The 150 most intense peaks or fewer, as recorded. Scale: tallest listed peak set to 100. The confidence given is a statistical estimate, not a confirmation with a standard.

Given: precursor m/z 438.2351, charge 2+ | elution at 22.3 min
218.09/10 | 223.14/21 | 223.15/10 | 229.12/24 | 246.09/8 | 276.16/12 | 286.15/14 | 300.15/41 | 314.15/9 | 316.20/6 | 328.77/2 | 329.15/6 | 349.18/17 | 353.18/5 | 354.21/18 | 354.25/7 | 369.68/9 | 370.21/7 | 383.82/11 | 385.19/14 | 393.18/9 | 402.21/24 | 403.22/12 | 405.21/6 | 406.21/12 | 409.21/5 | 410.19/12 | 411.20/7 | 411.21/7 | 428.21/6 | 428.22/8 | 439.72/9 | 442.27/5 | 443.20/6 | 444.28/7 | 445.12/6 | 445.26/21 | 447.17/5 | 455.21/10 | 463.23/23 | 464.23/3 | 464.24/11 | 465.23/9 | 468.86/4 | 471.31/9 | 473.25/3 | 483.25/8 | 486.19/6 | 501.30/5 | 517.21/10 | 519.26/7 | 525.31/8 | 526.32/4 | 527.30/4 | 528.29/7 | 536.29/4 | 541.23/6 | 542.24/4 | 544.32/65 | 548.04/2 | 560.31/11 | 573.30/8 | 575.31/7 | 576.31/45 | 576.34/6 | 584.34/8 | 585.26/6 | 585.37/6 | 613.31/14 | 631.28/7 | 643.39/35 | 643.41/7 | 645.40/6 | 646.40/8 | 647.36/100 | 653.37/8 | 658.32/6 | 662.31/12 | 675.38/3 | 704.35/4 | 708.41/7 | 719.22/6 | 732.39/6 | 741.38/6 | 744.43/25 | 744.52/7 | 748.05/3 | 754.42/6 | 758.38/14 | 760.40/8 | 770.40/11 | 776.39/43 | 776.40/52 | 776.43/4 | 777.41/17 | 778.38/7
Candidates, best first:
1) VEALGGMAK (confident)
Mods: none
Formula: C37H66N10O12S
Monoisotopic mass: 874.4582 Da
Mass error: -3.0 ppm
Matched intensity: 29%
Cleavages seen: 6 of 8
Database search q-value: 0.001
Protein match: Methylmalonyl-CoA mutase (CCNA_02459, A0A0H3C9U4)
Observed mass: 874.456 Da
Cleavage: one end was not made by the enzyme
Residues whose order the peaks leave open: G6-M7, A8-K9
Peak labels:
m/z 229.12: b2
m/z 300.15: b3
m/z 406.21: y4
m/z 463.23: y5
m/z 576.31: y6
m/z 647.36: y7
m/z 658.32: b7
m/z 758.38: y8-H2O
m/z 776.40: y8
m/z 777.41: y8 13C

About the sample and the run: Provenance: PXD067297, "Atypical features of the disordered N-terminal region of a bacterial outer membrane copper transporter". Organism: Caulobacter vibrioides NA1000. The sample was digested using trypsin. Spectrometer: timsTOF Pro.